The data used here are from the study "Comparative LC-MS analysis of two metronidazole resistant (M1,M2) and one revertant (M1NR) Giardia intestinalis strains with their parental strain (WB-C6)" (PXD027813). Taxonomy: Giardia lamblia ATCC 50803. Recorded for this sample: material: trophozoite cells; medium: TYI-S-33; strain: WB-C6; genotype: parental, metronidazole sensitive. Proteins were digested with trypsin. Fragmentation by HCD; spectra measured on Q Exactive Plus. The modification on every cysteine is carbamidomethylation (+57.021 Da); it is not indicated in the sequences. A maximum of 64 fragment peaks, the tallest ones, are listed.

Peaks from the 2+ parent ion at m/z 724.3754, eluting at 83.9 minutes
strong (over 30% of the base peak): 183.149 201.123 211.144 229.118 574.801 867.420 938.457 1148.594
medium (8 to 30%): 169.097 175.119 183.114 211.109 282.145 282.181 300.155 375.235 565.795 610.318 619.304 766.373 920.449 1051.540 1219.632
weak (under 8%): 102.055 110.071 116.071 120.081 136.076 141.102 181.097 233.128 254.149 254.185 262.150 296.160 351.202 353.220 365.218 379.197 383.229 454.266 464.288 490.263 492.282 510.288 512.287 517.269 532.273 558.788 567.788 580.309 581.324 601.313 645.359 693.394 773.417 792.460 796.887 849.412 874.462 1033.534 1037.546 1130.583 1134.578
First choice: EVAPIATFEDLSR
Match probability: 0.99
Modified residues: none
Precursor mass error: +0.5 ppm
Cleavages seen: 11 of 12
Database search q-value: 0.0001
Protein's organism: Giardia intestinalis
Observed mass: 1446.736 Da
Residues whose order the peaks leave open: E1-V2
Annotated peaks:
a1: 102.06
imm. F: 120.08
internal-AP-CO: 141.10
internal-AP: 169.10
y1: 175.12
internal-PI-CO: 183.15
a2: 201.12
b2-H2O: 211.11
internal-PI: 211.14
b2: 229.12
y2: 262.15
b3-H2O: 282.15
internal-API: 282.18
b3: 300.16
internal-APIA: 353.22
y3: 375.24
b4-H2O: 379.20
internal-PIAT: 383.23
y4: 490.26
b5-H2O: 492.28
b5: 510.29
y9-H2O^2: 517.27
y10-H2O^2: 565.80
y10^2: 574.80
b6: 581.32
y11-H2O^2: 601.31
y11^2: 610.32
y5: 619.30
y6: 766.37
y7-H2O: 849.41
y7: 867.42
y8-H2O: 920.45
y8: 938.46
y9-H2O: 1033.53
y9: 1051.54
y10-H2O: 1130.58
y10: 1148.59
y11: 1219.63